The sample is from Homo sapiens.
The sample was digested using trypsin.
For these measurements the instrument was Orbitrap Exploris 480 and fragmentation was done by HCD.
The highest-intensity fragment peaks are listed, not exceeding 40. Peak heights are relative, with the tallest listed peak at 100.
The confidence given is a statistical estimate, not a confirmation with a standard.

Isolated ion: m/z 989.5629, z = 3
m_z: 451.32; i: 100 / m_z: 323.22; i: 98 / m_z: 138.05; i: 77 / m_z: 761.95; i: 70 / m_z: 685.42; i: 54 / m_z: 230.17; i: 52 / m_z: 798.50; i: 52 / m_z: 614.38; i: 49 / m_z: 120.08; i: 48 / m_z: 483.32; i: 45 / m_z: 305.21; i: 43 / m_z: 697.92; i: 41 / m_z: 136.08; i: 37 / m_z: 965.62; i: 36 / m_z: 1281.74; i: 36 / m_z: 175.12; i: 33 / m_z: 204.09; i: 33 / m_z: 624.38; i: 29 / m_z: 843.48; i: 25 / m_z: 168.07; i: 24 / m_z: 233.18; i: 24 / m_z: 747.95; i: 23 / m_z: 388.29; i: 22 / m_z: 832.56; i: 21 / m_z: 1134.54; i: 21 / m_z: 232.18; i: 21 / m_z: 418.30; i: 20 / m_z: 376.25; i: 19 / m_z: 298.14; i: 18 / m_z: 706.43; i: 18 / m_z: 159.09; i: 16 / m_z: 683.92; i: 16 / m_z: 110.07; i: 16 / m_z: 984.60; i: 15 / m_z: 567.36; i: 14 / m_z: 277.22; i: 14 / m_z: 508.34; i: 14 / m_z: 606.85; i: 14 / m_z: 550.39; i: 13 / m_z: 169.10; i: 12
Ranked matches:
* [TMTpro]-LK[TMTpro]DPANFQYPAESVLAYK[TMTpro] (prob. 0.99)
Modified residues: a TMTpro tag on the N-terminus, a TMTpro tag on K2 and a TMTpro tag on K18
Elemental formula: C120[13C]21H219N25[15N]6O37
Calculated monoisotopic mass: 2965.6735 Da
Precursor error: -2.2 ppm
Share of listed intensity explained: 56%
Bonds covered: 12 of 17
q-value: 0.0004
Protein: NAD(P)H dehydrogenase [quinone] 1 (NQO1, P15559)
Residues: 60-77
Taxon: Homo sapiens
Neutral mass: 2965.667 Da
Order not shown by the fragments: K2-D3, P4-A5, P10-E12, S13-V14
Fragment matches: Imm-F (120.08) | Imm-Y (136.08) | int(PA) (169.10) | int(PAE) (298.14) | cleaved tag (305.21) | b1 (418.30) | y1 (451.32) | b3++ (483.32) | b5++ (567.36) | y2 (614.38) | b6++ (624.38) | y3 (685.42) | b7++ (697.92) | b8++ (761.95) | y4 (798.50) | b9++ (843.48) | b3 (965.62) | y6 (984.60) | y9 (1281.74)